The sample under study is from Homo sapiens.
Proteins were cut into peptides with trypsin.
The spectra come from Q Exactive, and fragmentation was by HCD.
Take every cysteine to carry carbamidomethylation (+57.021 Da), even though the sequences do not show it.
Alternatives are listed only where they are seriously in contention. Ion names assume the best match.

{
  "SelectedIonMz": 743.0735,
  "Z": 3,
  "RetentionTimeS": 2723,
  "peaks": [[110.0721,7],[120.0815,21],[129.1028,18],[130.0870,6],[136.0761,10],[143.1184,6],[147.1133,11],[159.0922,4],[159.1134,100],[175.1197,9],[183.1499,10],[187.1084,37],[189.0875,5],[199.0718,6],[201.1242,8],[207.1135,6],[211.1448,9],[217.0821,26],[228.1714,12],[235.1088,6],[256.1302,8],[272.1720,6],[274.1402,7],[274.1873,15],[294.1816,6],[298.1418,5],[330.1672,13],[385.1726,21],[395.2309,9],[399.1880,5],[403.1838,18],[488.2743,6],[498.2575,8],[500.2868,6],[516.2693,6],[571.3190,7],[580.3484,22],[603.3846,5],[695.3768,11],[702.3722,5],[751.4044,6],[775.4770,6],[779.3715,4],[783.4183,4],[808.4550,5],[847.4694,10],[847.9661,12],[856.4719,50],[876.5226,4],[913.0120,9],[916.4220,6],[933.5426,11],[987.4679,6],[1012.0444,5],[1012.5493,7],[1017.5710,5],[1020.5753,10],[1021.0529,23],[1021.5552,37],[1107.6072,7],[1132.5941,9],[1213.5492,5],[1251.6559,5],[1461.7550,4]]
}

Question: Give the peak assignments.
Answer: 147.1133 is y1 +K | 294.1816 is y2 +F | 395.2309 is y3 +T | 580.3484 is y5 +GK | 695.3768 is y6 +N(deam) | 808.4550 is y7 +L | 751.4044 is y12(2+) | 856.4719 is y14(2+) +PI | 913.0120 is y15(2+) +L | 1021.0529 is y17(2+) +SE | 187.1084 is b2 +SV | 274.1402 is b3 +S | 403.1838 is b4 +E | 516.2693 is b5 +L | 129.1028 is y1-H2O | 130.0870 is y1-NH3 | 847.4694 is y14-H2O(2+) | 847.9661 is y14-NH3(2+) | 1012.0444 is y17-H2O(2+) | 256.1302 is b3-H2O | 385.1726 is b4-H2O | 498.2575 is b5-H2O | 159.1134 is a2 | 488.2743 is a5 | 183.1499 is int LP-CO | 189.0875 is int SE-CO | 199.0718 is int SE-H2O | 211.1448 is int LP | 217.0821 is int SE | 330.1672 is int SEL | 110.0721 is imm(H) | 120.0815 is imm(F) | 159.0922 is imm(W) | 1012.5493 is y17-H2O(2+)+i | 1021.5552 is y17(2+)+i

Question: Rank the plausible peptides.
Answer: SVSELPIVHRDWLN(deam)GKTFK
P(correct): 99%
Other candidates: none

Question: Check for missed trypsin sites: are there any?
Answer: 2; cleavage was missed after R10 and K16.

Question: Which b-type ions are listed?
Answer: b2, b3, b4 and b5.

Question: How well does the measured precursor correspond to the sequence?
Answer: The calculated value is m/z 743.0672, and the resulting error is +8.5 ppm.

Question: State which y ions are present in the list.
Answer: y1, y2, y3, y5, y6, y7, y12, y14, y15 and y17.